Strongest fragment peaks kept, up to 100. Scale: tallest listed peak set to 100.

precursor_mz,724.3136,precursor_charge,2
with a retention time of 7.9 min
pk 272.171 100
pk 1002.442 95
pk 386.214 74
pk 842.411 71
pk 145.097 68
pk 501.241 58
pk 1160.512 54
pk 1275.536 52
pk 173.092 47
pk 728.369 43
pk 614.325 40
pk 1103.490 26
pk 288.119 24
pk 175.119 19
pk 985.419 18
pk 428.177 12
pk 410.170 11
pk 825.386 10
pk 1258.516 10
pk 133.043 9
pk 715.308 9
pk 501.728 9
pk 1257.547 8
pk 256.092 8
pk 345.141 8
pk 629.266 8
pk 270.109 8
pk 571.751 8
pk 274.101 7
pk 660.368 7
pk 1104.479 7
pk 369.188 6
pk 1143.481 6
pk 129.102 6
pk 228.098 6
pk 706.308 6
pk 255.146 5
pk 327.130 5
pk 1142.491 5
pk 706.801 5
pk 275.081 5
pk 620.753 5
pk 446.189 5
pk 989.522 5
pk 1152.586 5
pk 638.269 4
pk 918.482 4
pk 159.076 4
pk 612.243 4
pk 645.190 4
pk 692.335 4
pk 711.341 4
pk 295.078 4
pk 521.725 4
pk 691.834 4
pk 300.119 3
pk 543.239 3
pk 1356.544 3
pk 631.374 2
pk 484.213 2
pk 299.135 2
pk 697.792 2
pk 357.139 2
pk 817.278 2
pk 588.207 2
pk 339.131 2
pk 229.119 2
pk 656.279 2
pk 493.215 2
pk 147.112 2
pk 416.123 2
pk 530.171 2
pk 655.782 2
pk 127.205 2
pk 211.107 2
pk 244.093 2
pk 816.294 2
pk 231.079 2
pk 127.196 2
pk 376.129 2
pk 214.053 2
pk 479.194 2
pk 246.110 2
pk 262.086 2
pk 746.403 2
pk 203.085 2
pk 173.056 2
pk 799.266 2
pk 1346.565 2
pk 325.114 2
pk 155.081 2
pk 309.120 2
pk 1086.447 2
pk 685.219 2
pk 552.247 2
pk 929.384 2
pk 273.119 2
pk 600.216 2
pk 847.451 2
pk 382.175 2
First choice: TADGTC(+57.02)NNLDNPR
P(correct): 0.99
Monoisotopic mass: 1446.6158 Da | Mass error: -2.1 ppm | Bond coverage: 12 of 12 | Neutral mass: 1446.613 Da
Labelled peaks: C(cam) immonium = 133.043 | a2 = 145.097 | b2-H2O = 155.081 | internal GT = 159.076 | internal DG = 173.056 | b2 = 173.092 | y1 = 175.119 | internal LD = 229.119 | internal ADG = 244.093 | y2-NH3 = 255.146 | internal DGT-H2O = 256.092 | internal TC(+57.02) = 262.086 | b3-H2O = 270.109 | y2 = 272.171 | internal DGT = 274.101 | internal C(+57.02)N = 275.081 | b3 = 288.119 | b4-H2O = 327.130 | b4 = 345.141 | y3-NH3 = 369.188 | internal TC(+57.02)N = 376.129 | y3 = 386.214 | b5-H2O = 428.177 | b5 = 446.189 | y4-NH3 = 484.213 | y8-NH3 2+ = 493.215 | y4 = 501.241 | y8 2+ = 501.728 | y9-H2O 2+ = 543.239 | y9 2+ = 552.247 | y10-H2O 2+ = 571.751 | b6-H2O = 588.207 | y5 = 614.325 | y11-H2O 2+ = 629.266 | y11 2+ = 638.269 | y6-NH3 = 711.341 | prec-H2O 2+ = 715.308 | y6 = 728.369 | b8-H2O = 816.294 | b8-NH3 = 817.278 | y7-NH3 = 825.386 | y7 = 842.411 | b9-H2O = 929.384 | y8-NH3 = 985.419 | y8 = 1002.442 | y9 = 1103.490 | y10-H2O = 1142.491 | y10-NH3 = 1143.481 | y10 = 1160.512 | y11-NH3 = 1258.516 | y11 = 1275.536 | y12 = 1346.565

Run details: Proteins were cut into peptides with trypsin. Fragmented by HCD.